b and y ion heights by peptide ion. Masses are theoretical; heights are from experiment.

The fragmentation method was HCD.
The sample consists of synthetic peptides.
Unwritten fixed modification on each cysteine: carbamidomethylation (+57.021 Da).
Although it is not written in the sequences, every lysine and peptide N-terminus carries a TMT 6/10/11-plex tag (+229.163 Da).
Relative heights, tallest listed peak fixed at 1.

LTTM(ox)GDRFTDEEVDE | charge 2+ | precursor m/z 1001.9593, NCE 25
(263.087,0.04) [y2]
(343.254,0.15) [b1]
(362.156,0.02) [y3]
(444.302,0.05) [b2]
(510.771,0.01) [b7(2+)]
(545.350,0.02) [b3]
(584.305,0.02) [b8(2+)]
(620.241,0.04) [y5]
(634.829,0.04) [b9(2+)]
(692.342,0.72) [b10(2+)]
(756.864,0.16) [b11(2+)]
(821.385,0.30) [b12(2+)]
(864.433,0.17) [b6]
(870.919,0.41) [b13(2+)]
(928.433,1.00) [b14(2+)]
(1139.485,0.15) [y9]

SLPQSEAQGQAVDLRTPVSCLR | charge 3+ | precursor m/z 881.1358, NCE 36
(175.119,0.19) [y1]
(288.203,0.02) [y2]
(317.202,0.31) [b1]
(430.286,0.39) [b2]
(448.234,0.01) [y3]
(494.771,0.02) [y8(2+)]
(535.266,0.04) [y4]
(551.313,1.00) [y9(2+)]
(608.827,0.04) [y10(2+)]
(655.398,0.10) [b4]
(658.361,0.01) [y11(2+)]
(693.880,0.03) [y12(2+)]
(731.387,0.14) [y6]
(742.430,0.04) [b5]
(786.420,0.06) [y14(2+)]
(832.435,0.10) [y7]
(850.449,0.04) [y15(2+)]
(871.472,0.22) [b6]
(885.968,0.14) [y16(2+)]
(905.486,0.04) [b15(2+)]
(942.509,0.13) [b7]
(950.489,0.03) [y17(2+)]
(956.010,0.03) [b16(2+)]
(994.005,0.09) [y18(2+)]
(1054.071,0.03) [b18(2+)]
(1058.034,0.05) [y19(2+)]
(1070.568,0.09) [b8]
(1097.587,0.05) [b19(2+)]
(1101.620,0.13) [y9]
(1106.561,0.61) [y20(2+)]
(1127.589,0.04) [b9]
(1163.103,0.10) [y21(2+)]
(1177.602,0.06) [b20(2+)]
(1234.144,0.08) [b21(2+)]
(1255.648,0.04) [b10]
(1326.685,0.04) [b11]
(1540.781,0.16) [b13]

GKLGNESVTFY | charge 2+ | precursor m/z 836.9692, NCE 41
(182.081,0.06) [y1]
(287.192,0.03) [b1]
(329.150,0.08) [y2]
(464.803,0.23) [b5(2+)]
(529.324,0.81) [b6(2+)]
(572.840,1.00) [b7(2+)]
(622.374,0.16) [b8(2+)]
(644.450,0.11) [b2]
(672.898,0.06) [b9(2+)]
(757.534,0.04) [b3]
(814.555,0.04) [b4]
(928.598,0.09) [b5]
(1057.641,0.12) [b6]
(1144.673,0.11) [b7]
(1243.741,0.02) [b8]

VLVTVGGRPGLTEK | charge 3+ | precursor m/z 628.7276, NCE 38
(303.687,0.02) [y3(2+)]
(329.239,1.00) [b1]
(376.276,0.42) [y1]
(437.266,0.32) [y6(2+)]
(442.323,0.69) [b2]
(505.318,0.25) [y2]
(506.329,0.78) [b8(2+)]
(515.316,0.03) [y7(2+)]
(541.391,0.47) [b3]
(543.827,0.04) [y8(2+)]
(554.856,0.02) [b9(2+)]
(572.338,0.12) [y9(2+)]
(583.366,0.02) [b10(2+)]
(606.366,0.47) [y3]
(621.872,0.13) [y10(2+)]
(639.908,0.02) [b11(2+)]
(642.439,0.42) [b4]
(672.396,0.40) [y11(2+)]
(719.450,0.10) [y4]
(721.930,0.42) [y12(2+)]
(741.507,0.16) [b5]
(754.954,0.07) [b13(2+)]
(776.472,0.15) [y5]
(778.472,0.74) [y13(2+)]
(798.529,0.10) [b6]
(873.524,0.73) [y6]
(1143.668,0.04) [y9]
(1242.737,0.03) [y10]
(1343.784,0.04) [y11]

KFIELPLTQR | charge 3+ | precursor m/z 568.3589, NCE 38
(175.119,0.43) [y1]
(294.218,0.22) [b1(2+)]
(303.178,0.05) [y2]
(307.685,0.07) [y5(2+)]
(367.752,0.36) [b2(2+)]
(404.225,0.07) [y3]
(424.294,0.29) [b3(2+)]
(488.815,1.00) [b4(2+)]
(517.309,0.07) [y4]
(545.357,0.73) [b5(2+)]
(587.428,0.04) [b1]
(593.884,0.18) [b6(2+)]
(614.362,0.44) [y5]
(650.426,0.16) [b7(2+)]
(700.950,0.04) [b8(2+)]
(727.446,0.18) [y6]
(734.497,0.02) [b2]
(764.979,0.05) [b9(2+)]
(847.581,0.02) [b3]
(856.489,0.15) [y7]
(969.573,0.07) [y8]
(976.623,0.07) [b4]
(1089.707,0.05) [b5]
(1116.641,0.09) [y9]

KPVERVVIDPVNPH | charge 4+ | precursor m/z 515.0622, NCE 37
(156.077,0.21) [y1]
(253.130,0.26) [y2]
(294.218,0.10) [b1(2+)]
(356.903,0.04) [b5(3+)]
(367.172,0.02) [y3]
(392.278,0.01) [b3(2+)]
(422.948,0.03) [b7(3+)]
(456.800,0.02) [b4(2+)]
(460.643,0.03) [b8(3+)]
(498.985,1.00) [b9(3+)]
(531.336,0.39) [b10(3+)]
(563.294,0.05) [y5]
(564.359,0.10) [b11(3+)]
(602.373,0.14) [b12(3+)]
(633.919,0.02) [b7(2+)]
(690.461,0.01) [b8(2+)]
(747.974,0.18) [b9(2+)]
(796.500,0.04) [b10(2+)]
(846.035,0.03) [b11(2+)]

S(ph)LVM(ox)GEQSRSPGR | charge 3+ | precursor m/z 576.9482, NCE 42
(175.119,1.00) [y1]
(232.140,0.09) [y2]
(286.667,0.46) [y5(2+)]
(329.193,0.94) [y3]
(394.212,0.89) [y7(2+)]
(397.169,0.55) [b1]
(416.225,0.91) [y4]
(458.733,0.11) [y8(2+)]
(487.244,0.54) [y9(2+)]
(510.253,0.13) [b2]
(560.762,0.03) [y10(2+)]
(609.321,0.54) [b3]
(659.358,0.03) [y6]
(666.838,0.04) [y12(2+)]

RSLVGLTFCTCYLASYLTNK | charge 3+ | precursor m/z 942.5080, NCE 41
(376.276,0.80) [y1]
(386.271,0.09) [b1]
(428.284,0.16) [b6(2+)]
(473.303,0.16) [b2]
(478.808,0.38) [b7(2+)]
(490.319,0.60) [y2]
(552.342,0.24) [b8(2+)]
(586.387,0.10) [b3]
(591.366,1.00) [y3]
(632.358,0.47) [b9(2+)]
(682.882,0.28) [b10(2+)]
(704.450,0.55) [y4]
(742.477,0.16) [b5]
(762.897,0.63) [b11(2+)]
(844.429,0.32) [b12(2+)]
(855.561,0.15) [b6]
(867.514,0.37) [y5]
(900.971,0.12) [b13(2+)]
(954.546,0.55) [y6]
(956.609,0.26) [b7]
(1025.583,0.54) [y7]
(1103.677,0.22) [b8]
(1138.667,0.16) [y8]
(1263.708,0.11) [b9]
(1364.756,0.11) [b10]
(1687.850,0.10) [b12]